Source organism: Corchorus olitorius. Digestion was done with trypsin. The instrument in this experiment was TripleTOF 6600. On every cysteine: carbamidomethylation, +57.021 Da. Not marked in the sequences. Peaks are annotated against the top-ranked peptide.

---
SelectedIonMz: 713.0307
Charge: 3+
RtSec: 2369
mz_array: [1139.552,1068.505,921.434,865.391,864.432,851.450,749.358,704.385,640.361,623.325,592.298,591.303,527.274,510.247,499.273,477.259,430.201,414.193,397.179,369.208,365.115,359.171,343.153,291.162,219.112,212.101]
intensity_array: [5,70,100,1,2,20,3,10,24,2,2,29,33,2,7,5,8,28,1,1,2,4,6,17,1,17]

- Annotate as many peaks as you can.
  m/z 291.162: y3 +SGK
m/z 477.259: y5 +SV
m/z 591.303: y6 +N
m/z 704.385: y7 +I
m/z 921.434: y9 +GC
m/z 1068.505: y10 +F
m/z 1139.552: y11 +A
m/z 749.358: y14++ +PNF
m/z 414.193: b4
m/z 527.274: b5 +I
m/z 640.361: b6 +I
m/z 851.450: b8 +PN
m/z 510.247: b5-NH3
m/z 623.325: b6-NH3
m/z 212.101: internal-PN
m/z 219.112: internal-FA
m/z 343.153: internal-NDI
m/z 359.171: internal-PNF
m/z 430.201: internal-PNFA
m/z 592.298: y6 13C

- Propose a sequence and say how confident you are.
  LANDIIPNFAFGCINSVSGK [almost certain, 99%]

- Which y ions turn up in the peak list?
  y3, y5, y6, y7, y9, y10, y11 and y14.

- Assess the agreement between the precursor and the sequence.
  The deviation from the calculated m/z of 713.0297 is +1.4 ppm.

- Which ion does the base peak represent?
  That peak, m/z 921.434, is y9: the last 9 residues (GCINSVSGK), charge 1+.